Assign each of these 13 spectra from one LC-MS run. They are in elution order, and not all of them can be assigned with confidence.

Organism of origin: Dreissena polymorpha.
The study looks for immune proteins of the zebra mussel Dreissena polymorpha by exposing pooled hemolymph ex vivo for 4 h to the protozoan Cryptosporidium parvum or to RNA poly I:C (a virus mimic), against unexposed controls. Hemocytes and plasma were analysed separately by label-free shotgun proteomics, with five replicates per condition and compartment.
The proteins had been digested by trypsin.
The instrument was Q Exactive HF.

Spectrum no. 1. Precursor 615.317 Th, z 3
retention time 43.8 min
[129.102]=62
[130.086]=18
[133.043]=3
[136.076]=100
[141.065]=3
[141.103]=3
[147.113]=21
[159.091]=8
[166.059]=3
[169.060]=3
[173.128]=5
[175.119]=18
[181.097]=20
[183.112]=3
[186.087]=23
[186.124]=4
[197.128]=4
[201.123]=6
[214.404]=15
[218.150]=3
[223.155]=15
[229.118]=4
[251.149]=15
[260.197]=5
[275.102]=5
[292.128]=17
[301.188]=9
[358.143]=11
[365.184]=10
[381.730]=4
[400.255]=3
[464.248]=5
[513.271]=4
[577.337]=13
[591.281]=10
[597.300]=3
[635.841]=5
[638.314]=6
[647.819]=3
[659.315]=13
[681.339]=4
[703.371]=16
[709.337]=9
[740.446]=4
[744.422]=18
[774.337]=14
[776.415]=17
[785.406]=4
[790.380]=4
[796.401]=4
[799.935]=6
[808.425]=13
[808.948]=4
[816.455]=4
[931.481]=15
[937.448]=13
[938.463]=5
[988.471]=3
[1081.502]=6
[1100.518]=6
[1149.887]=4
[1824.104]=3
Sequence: YQFLREEDGKLVM(ox)AK picked at isotope +1
Est. probability: 99%
PTMs: oxidation on M13
Neutral mass: 1842.929 Da (M+1 peak)
Fragment assignments:
129.10	y(1)-H2O+
130.09	y(1)-NH3+
136.08	Y immonium
147.11	y(1)+
201.12	y(2)-NH3+
218.15	y(2)+
275.10	b(2)-NH3+
292.13	b(2)+
301.19	y(3)-CH4SO+
365.18	y(3)+
381.73	y(7)++
400.26	y(4)-CH4SO+
464.25	y(4)+
577.34	y(5)+
681.34	b(11)-H2O++
776.42	y(13)++
1081.50	b(8)+

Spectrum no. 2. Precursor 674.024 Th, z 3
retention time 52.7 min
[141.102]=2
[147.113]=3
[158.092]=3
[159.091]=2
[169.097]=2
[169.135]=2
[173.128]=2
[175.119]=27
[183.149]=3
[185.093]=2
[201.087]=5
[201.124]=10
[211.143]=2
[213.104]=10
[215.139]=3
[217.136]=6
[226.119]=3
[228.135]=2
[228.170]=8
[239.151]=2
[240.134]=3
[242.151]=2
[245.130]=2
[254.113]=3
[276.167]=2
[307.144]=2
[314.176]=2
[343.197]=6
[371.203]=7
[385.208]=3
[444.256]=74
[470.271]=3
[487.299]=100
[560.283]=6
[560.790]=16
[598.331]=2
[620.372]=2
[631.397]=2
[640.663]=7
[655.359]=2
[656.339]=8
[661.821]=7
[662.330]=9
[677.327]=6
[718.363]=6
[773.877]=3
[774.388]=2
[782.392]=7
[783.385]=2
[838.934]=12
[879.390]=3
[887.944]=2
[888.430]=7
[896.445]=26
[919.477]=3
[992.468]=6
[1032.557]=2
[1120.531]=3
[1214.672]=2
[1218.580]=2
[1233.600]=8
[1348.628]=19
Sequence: VKDLQLSDLYERDPATR picked at isotope +1
Est. probability: 99%
PTMs: none
Neutral mass: 2019.050 Da (M+1 peak)
Fragment assignments:
141.10	int(PA-CO)
158.09	y(1)-NH3+
169.10	int(PA)
173.13	int(LS-CO)
175.12	y(1)+
201.12	int(LS)
211.14	b(2)-NH3+
228.17	b(2)+
242.15	int(LQ)
276.17	y(2)+
343.20	b(3)+
444.26	y(4)+
560.79	y(9)++
640.66	y(16)+++
661.82	y(11)++
718.36	y(12)++
773.88	y(13)-NH3++
782.39	y(13)++
838.93	y(14)++
896.45	y(15)++
1218.58	y(10)-NH3+

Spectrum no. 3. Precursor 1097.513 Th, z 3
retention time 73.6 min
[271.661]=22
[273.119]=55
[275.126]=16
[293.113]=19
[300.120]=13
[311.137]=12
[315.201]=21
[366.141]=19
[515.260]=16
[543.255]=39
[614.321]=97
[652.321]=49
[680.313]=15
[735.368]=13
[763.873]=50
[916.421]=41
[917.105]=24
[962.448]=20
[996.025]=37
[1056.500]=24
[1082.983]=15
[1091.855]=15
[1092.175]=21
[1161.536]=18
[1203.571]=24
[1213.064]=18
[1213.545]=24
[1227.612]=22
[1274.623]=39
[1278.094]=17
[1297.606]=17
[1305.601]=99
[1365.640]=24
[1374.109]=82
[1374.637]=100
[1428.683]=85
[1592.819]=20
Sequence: YEIHHGQFLTFTC(cam)EPSDVFYFEPNRR picked at isotope +1
Est. probability: 90%
PTMs: carbamidomethylation on C13
Neutral mass: 3289.517 Da (M+1 peak)
Fragment assignments:
271.66	y(4)++
293.11	b(2)+
300.12	int(PSD)
515.26	a(4)+
543.26	b(4)+
614.32	y(9)++
652.32	a(5)+
680.31	b(5)+
763.87	y(12)++
1082.98	y(17)++
1213.06	y(19)++
1227.61	y(9)+
1305.60	y(21)++

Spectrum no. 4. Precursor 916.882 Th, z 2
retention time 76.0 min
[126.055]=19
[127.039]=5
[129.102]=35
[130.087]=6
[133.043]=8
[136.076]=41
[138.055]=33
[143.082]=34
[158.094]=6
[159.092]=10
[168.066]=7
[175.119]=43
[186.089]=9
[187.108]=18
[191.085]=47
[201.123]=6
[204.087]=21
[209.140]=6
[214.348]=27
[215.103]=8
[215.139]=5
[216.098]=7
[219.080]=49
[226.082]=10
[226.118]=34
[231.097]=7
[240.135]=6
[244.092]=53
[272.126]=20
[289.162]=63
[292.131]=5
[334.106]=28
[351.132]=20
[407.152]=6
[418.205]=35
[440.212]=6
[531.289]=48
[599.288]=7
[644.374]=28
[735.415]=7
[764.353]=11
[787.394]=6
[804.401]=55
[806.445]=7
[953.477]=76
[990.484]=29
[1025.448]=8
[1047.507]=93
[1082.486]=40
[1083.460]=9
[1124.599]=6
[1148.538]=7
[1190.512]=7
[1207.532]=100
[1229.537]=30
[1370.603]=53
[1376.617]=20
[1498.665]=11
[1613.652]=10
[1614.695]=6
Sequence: SMDQYC(cam)GWC(cam)ILENR picked at isotope +1
Est. probability: 99%
PTMs: carbamidomethylation on C6 and carbamidomethylation on C9
Neutral mass: 1831.749 Da (M+1 peak)
Fragment assignments:
133.04	C(cam) immonium
136.08	Y immonium
158.09	y(1)-NH3+
159.09	W immonium
175.12	y(1)+
191.09	a(2)+
216.10	int(DQ-CO)
219.08	b(2)+
244.09	int(DQ)
289.16	y(2)+
292.13	int(QY)
334.11	b(3)+
418.21	y(3)+
531.29	y(4)+
644.37	y(5)+
804.40	y(6)+
990.48	y(7)+
1047.51	y(8)+
1190.51	y(9)-NH3+
1207.53	y(9)+
1370.60	y(10)+
1498.67	y(11)+

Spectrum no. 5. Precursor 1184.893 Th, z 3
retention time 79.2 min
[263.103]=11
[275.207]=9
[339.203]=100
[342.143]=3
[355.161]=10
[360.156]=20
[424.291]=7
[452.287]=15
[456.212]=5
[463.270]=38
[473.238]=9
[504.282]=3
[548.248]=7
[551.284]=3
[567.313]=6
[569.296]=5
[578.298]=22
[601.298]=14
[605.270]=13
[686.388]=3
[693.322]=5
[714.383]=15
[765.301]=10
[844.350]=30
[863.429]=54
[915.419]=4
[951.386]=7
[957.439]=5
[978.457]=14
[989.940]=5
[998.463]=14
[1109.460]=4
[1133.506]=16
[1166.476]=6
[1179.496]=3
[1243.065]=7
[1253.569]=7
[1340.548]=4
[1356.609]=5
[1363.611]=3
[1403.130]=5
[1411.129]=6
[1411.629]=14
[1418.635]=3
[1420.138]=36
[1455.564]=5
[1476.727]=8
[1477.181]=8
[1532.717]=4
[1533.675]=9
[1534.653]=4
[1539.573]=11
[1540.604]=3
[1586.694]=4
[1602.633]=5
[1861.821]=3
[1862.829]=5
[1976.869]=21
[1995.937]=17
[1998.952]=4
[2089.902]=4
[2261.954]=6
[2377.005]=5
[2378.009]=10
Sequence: DFPLQLPQETLC(cam)DPTC(cam)REVFQN(deam)GLDDGMKK
Est. probability: 90%
PTMs: carbamidomethylation on C12, carbamidomethylation on C16 and deamidation on N22
Neutral mass: 3551.657 Da
Fragment assignments:
263.10	b(2)+
275.21	y(2)+
339.20	int(PLQ)
342.14	b(3)-H2O+
355.16	int(PQE)
360.16	b(3)+
452.29	int(PLQL)
456.21	int(PQET)
463.27	y(4)+
473.24	b(4)+
569.30	int(PQETL)
578.30	y(5)+
601.30	b(5)+
686.39	a(6)+
693.32	y(6)+
714.38	b(6)+
863.43	y(8)+
978.46	y(9)+
998.46	y(17)++
1243.07	y(21)++
1253.57	y(11)+
1411.13	y(24)-H2O++
1411.63	y(24)-NH3++
1420.14	y(24)++
1995.94	y(17)+

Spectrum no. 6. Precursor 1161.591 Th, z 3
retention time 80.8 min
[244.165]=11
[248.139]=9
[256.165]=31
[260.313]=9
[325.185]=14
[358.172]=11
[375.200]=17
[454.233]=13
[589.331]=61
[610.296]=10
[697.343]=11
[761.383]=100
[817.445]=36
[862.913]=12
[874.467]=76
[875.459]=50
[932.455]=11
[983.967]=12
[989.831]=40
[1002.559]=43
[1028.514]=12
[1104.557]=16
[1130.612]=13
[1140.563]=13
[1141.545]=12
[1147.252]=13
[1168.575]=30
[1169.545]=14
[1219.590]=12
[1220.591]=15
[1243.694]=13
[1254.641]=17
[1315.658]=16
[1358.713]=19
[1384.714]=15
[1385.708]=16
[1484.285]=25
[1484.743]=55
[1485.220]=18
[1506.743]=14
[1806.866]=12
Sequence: IIASEPPHEHVFFIDDFKDLQKIGDTIAER picked at isotope +2
Est. probability: 60%
Competing matches: IIASEPPHEHVFFIDDFKDLQ(deam)KIGDTIAER picked at isotope +1 (confidence 30%)
A deamidated peptide is hard to tell from a heavier isotope of the unmodified one.
Neutral mass: 3481.751 Da (M+2 peak)
Fragment assignments for the first candidate:
358.17	y(3)-NH3+
375.20	y(3)+
589.33	y(5)+
697.34	int(PPHEHV)
761.38	y(7)+
817.45	y(14)++
874.47	y(8)+
1002.56	y(9)+
1130.61	y(10)+
1243.69	y(11)+
1358.71	y(12)+

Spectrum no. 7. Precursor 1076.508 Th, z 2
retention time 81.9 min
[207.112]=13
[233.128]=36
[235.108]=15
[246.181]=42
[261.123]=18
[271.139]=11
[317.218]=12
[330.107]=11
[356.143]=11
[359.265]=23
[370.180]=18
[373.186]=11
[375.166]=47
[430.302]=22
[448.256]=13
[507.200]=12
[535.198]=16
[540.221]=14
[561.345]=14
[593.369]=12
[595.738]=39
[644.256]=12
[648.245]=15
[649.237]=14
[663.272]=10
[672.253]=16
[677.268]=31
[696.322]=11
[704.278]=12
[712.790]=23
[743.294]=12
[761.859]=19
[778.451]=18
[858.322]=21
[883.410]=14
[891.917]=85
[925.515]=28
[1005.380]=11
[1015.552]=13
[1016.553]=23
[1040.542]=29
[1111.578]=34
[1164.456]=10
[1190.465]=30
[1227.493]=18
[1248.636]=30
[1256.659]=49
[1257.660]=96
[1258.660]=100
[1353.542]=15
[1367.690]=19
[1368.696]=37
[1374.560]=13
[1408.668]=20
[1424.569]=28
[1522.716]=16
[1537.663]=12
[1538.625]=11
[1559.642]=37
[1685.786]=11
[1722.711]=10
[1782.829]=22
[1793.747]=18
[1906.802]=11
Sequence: C(pyrocam)IIPYNC(cam)HADFGQYALVK
Est. probability: 70%
Neutral mass: 2151.001 Da
Fragment assignments:
246.18	y(2)+
359.27	y(3)+
370.18	b(3)+
375.17	int(PYN)
430.30	y(4)+
535.20	int(PYNC(cam))
593.37	y(5)+
672.25	int(PYNC(cam)H)
696.32	y(12)-NH3++
743.29	int(PYNC(cam)HA)
761.86	y(13)++
778.45	y(7)+
883.41	y(15)-NH3++
891.92	y(15)++
925.52	y(8)+
1040.54	y(9)+
1111.58	y(10)+
1227.49	b(10)+
1248.64	y(11)+
1374.56	b(11)+
1408.67	y(12)+
1522.72	y(13)+
1559.64	b(13)+
1685.79	y(14)+
1722.71	b(14)+
1782.83	y(15)+
1793.75	b(15)+

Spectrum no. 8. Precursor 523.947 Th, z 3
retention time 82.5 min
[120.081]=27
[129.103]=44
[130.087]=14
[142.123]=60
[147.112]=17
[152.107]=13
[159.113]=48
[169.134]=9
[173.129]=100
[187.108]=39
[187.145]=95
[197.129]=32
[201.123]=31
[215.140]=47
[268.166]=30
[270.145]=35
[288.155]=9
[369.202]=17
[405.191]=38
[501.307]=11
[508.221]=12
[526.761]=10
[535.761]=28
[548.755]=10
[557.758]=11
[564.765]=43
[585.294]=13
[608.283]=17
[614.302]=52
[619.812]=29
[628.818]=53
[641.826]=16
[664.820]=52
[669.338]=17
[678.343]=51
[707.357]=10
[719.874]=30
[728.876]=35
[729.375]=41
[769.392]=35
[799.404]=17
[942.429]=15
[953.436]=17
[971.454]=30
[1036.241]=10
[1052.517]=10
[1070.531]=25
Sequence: ITVSVVGDLFGPSLK, carrying a calcium ion in place of two protons (+37.947 Da) at an undetermined site
Est. probability: 90%
Neutral mass: 1568.819 Da
Fragment assignments:
120.08	F immonium
129.10	y(1)-H2O+
130.09	y(1)-NH3+
147.11	y(1)+
159.11	int(VS-CO)
173.13	int(TV-CO)
187.11	int(VS)
187.15	a(2)+
197.13	b(2)-H2O+
201.12	int(TV)
215.14	b(2)+
270.15	int(TVS-H2O)
288.16	int(TVS)
501.31	y(5)+
526.76	y(10)-H2O++
535.76	y(10)++
585.29	y(11)++
619.81	y(12)-H2O++
628.82	y(12)++
669.34	y(13)-H2O++
678.34	y(13)++
719.87	y(14)-H2O++
728.88	y(14)++
729.38	y(14)++ M+1
953.44	y(9)-H2O+
971.45	y(9)+
1052.52	y(10)-H2O+
1070.53	y(10)+

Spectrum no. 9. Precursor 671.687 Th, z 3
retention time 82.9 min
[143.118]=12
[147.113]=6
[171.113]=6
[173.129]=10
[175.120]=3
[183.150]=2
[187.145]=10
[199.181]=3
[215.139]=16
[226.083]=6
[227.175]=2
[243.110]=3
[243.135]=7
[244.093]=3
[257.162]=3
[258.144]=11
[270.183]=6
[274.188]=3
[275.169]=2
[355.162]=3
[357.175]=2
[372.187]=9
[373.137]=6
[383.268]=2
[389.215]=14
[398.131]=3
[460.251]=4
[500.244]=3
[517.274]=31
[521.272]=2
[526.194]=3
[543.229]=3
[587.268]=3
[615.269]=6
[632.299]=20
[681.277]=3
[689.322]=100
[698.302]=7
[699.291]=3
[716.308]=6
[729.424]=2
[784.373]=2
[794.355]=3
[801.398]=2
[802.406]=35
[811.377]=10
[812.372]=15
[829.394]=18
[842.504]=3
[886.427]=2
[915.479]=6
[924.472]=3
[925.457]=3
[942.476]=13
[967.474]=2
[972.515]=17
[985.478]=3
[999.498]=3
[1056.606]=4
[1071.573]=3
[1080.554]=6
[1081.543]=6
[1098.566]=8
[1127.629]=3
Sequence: LENEETLLVGILGN(deam)GANQK
Est. probability: 99%
PTMs: deamidation on N14
Neutral mass: 2012.039 Da
Fragment assignments:
143.12	int(GI-CO)
147.11	y(1)+
171.11	int(GI)
199.18	int(LL-CO)
215.14	a(2)+
226.08	int(EN-H2O)
227.18	int(LL)
243.11	int(NQ)
243.14	b(2)+
244.09	int(EN)
257.16	y(2)-H2O+
258.14	y(2)-NH3+
270.18	int(LVG)
275.17	y(2)+
357.18	b(3)+
372.19	y(3)-NH3+
373.14	int(ENE)
383.27	int(LLVG)
389.22	y(3)+
460.25	y(4)+
500.24	y(5)-NH3+
517.27	y(5)+
587.27	a(5)+
615.27	b(5)+
632.30	y(6)+
689.32	y(7)+
698.30	b(6)-H2O+
699.29	b(6)-NH3+
716.31	b(6)+
801.40	a(7)+
802.41	y(8)+
811.38	b(7)-H2O+
812.37	b(7)-NH3+
829.39	b(7)+
915.48	y(9)+
924.47	b(8)-H2O+
925.46	b(8)-NH3+
942.48	b(8)+
972.52	y(10)+
1071.57	y(11)+
1080.55	b(10)-H2O+
1081.54	b(10)-NH3+
1098.57	b(10)+

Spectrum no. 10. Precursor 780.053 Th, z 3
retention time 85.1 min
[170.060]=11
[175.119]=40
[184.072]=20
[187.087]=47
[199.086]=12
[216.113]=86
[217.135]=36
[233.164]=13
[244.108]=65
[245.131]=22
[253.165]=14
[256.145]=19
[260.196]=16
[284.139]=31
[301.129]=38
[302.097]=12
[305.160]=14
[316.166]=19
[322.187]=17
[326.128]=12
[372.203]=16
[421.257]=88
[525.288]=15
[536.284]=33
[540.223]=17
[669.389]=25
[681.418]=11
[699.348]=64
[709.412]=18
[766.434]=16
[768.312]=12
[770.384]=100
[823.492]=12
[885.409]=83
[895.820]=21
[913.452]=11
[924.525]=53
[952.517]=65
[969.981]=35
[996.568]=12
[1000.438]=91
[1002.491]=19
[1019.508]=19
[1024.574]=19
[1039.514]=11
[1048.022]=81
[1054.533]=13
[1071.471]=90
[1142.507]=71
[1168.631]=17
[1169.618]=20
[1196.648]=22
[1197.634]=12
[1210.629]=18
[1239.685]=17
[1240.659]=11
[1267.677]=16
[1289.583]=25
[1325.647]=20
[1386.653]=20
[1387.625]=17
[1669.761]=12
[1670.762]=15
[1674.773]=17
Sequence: GWGVIRPWPFAADDAYDVFR
Est. probability: 75%
Neutral mass: 2337.137 Da
Fragment assignments:
175.12	y(1)+
216.11	a(2)+
217.14	int(PF-CO)
244.11	b(2)+
245.13	int(PF)
256.15	int(PW-CO)
284.14	int(PW)
301.13	b(3)+
302.10	int(ADD)
305.16	y(2)-NH3+
316.17	int(PFA)
322.19	y(2)+
421.26	y(3)+
525.29	b(9)++
536.28	y(4)+
669.39	b(6)+
699.35	y(5)+
766.43	b(7)+
770.38	y(6)+
885.41	y(7)+
924.53	a(8)+
952.52	b(8)+
969.98	y(16)++
1000.44	y(8)+
1019.51	y(17)++
1039.51	y(18)-NH3++
1048.02	y(18)++
1071.47	y(9)+
1142.51	y(10)+
1196.65	b(10)+
1239.69	a(11)+
1267.68	b(11)+
1289.58	y(11)+
1669.76	y(14)+
1670.76	y(14)+ M+1

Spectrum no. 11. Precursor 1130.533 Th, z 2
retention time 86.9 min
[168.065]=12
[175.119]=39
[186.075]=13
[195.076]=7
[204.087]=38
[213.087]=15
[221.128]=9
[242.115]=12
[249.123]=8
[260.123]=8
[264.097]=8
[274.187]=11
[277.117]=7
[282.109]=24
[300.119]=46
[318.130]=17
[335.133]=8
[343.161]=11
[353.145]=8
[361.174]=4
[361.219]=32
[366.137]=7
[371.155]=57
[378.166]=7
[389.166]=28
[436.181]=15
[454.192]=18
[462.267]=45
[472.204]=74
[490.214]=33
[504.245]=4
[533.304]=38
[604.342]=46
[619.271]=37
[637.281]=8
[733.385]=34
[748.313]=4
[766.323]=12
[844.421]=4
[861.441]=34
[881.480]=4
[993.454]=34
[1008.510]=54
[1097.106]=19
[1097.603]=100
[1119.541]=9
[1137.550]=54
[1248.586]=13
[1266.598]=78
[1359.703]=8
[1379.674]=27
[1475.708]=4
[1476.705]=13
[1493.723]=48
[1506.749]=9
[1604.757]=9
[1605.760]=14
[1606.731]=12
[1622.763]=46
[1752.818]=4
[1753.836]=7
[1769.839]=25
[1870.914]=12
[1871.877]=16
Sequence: LTNN(deam)M(ox)YFLDSYPLSVFYR
Est. probability: 20%
Competing matches: LTN(deam)NM(ox)YFLDSYPLSVFYR (confidence 15%); HSPRPSSFNAMGSQASLDVDR picked at isotope +1 (confidence 5%)
Neutral mass: 2259.051 Da
Fragment assignments for the first candidate:
175.12	y(1)+
881.48	y(7)+
1359.70	y(11)+
1506.75	y(12)+

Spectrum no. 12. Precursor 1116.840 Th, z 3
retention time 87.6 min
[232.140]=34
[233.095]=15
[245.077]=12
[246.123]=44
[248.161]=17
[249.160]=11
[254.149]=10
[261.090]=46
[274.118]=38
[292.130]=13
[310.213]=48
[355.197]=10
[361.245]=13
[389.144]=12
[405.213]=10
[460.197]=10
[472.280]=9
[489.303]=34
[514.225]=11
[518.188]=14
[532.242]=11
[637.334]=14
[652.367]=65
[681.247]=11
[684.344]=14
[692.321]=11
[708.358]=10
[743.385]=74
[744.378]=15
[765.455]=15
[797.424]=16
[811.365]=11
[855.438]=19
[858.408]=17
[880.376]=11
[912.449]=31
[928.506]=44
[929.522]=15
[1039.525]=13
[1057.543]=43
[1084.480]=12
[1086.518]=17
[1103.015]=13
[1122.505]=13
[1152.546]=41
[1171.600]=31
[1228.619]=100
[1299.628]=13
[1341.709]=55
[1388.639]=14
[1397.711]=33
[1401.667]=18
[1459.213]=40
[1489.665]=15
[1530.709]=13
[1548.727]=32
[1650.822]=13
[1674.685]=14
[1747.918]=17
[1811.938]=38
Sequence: SWDEYKAGFGDMNGDFWLGNEYLYQLTK picked at isotope +1
Est. probability: 85%
Competing matches: SWDEYKAGFGDMN(deam)GDFWLGNEYLYQLTK (confidence 15%)
A deamidated peptide is hard to tell from a heavier isotope of the unmodified one.
PTMs: none
Neutral mass: 3347.498 Da (M+1 peak)
Fragment assignments for the first candidate:
245.08	int(DE)
246.12	a(2)+
248.16	y(2)+
274.12	b(2)+
292.13	int(YQ)
361.25	y(3)+
389.14	b(3)+
405.21	int(LYQ)
460.20	b(8)-H2O++
472.28	y(4)-NH3+
489.30	y(4)+
518.19	b(4)+
652.37	y(5)+
681.25	b(5)+
765.46	y(6)+
880.38	b(7)+
928.51	y(7)+
1057.54	y(8)+
1084.48	b(9)+
1171.60	y(9)+
1228.62	y(10)+
1341.71	y(11)+

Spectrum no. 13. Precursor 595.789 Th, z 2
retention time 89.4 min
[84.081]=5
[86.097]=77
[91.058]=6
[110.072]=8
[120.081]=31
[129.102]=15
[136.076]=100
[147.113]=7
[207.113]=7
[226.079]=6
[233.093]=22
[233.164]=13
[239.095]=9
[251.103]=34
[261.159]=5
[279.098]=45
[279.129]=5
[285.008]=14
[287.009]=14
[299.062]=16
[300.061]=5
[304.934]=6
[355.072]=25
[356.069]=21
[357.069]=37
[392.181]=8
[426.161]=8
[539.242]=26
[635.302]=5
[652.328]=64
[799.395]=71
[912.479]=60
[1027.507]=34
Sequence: YDLFILAEGQ with a sodium ion in place of a proton (+21.982 Da); the site is not settled
Est. probability: 90%
Neutral mass: 1189.563 Da
Fragment assignments:
86.10	L/I immonium
120.08	F immonium
136.08	Y immonium
233.16	int(LF-CO)
251.10	a(2)+
261.16	int(LF)
279.10	b(2)+
392.18	b(3)+
426.16	y(4)+
635.30	y(6)-NH3+
652.33	b(5)+
799.40	y(7)+
912.48	y(8)+
1027.51	y(9)+